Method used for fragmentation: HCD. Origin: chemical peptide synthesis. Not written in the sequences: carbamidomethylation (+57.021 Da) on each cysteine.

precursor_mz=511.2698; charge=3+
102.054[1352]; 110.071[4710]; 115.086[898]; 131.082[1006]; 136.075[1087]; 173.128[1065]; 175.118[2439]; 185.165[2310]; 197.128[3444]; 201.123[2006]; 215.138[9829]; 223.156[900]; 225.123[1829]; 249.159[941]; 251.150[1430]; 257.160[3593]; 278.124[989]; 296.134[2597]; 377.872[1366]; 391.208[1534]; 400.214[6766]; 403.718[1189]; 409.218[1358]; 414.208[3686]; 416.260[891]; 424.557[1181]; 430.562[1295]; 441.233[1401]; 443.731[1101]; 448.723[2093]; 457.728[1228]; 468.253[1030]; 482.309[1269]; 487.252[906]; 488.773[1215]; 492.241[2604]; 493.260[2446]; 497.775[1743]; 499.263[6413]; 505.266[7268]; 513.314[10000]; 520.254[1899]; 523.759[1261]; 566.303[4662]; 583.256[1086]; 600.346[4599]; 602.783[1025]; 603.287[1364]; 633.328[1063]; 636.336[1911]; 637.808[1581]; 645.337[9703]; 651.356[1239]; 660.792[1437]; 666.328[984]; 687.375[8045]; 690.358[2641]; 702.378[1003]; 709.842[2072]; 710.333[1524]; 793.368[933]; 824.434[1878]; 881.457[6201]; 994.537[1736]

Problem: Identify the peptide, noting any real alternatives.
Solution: ELGTHLGHSSPQIR - 99%

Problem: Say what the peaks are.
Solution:
102.054	a1
110.071	imm H
175.118	y1
215.138	a2
223.156	int(HL-CO)
225.123	b2-H2O
251.150	int(HL)
257.160	y4(2+)
278.124	int(GTH-H2O)
296.134	int(GTH)
403.718	y7-H2O(2+)
409.218	int(LGTH)
414.208	b8-H2O(2+)
416.260	y3
430.562	y12(3+)
441.233	y8(2+)
457.728	b9-H2O(2+)
468.253	y13(3+)
488.773	y9-H2O(2+)
497.775	y9(2+)
505.266	precursor-H2O(3+)
513.314	y4
520.254	b5-H2O
566.303	y10(2+)
600.346	y5
633.328	b6-H2O
636.336	y12-H2O(2+)
645.337	y12(2+)
687.375	y6
690.358	b7-H2O
824.434	y7
881.457	y8
994.537	y9